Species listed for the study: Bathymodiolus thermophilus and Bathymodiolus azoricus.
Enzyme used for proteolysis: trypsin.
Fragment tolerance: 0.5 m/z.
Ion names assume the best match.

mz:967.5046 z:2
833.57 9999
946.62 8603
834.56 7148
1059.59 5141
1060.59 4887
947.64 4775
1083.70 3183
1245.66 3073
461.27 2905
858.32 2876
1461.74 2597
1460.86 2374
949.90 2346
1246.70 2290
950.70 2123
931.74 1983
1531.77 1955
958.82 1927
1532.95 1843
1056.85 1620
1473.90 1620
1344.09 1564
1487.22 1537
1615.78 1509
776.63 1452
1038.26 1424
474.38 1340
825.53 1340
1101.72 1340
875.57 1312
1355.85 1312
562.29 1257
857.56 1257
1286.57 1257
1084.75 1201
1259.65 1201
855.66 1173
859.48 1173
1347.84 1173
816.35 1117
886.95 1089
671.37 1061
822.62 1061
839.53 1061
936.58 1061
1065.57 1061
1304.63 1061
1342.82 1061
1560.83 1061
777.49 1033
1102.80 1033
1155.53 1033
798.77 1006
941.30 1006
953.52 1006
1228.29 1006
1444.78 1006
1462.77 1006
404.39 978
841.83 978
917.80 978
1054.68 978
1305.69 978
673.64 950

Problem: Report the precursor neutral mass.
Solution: With 1.00728 as the proton mass, (m/z − 1.00728) × 2 = 1932.995 Da.

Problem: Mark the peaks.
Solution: 404.39 y(4), 461.27 y(5), 562.29 y(6), 776.63 y(8), 833.57 y(9), 946.62 y(10), 1059.59 y(11), 1245.66 y(12), 1460.86 y(14), 1531.77 y(15), 474.38 b(5), 875.57 b(8), 1101.72 b(10), 1473.90 b(14), 671.37 b(7)-H2O, 857.56 b(8)-H2O, 1083.70 b(10)-H2O, 1355.85 b(13)-NH3, 958.82 precursor-H2O 2+, 947.64 y(10) iso1, 1084.75 b(10)-H2O iso1, 1102.80 b(10) iso1, 1246.70 y(12) iso1, 1461.74 y(14) iso1, 1532.95 y(15) iso1

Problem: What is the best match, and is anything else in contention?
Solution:
- STTLANTWIIGDVTGGTAR | firm

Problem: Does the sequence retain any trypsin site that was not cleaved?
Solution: None were missed.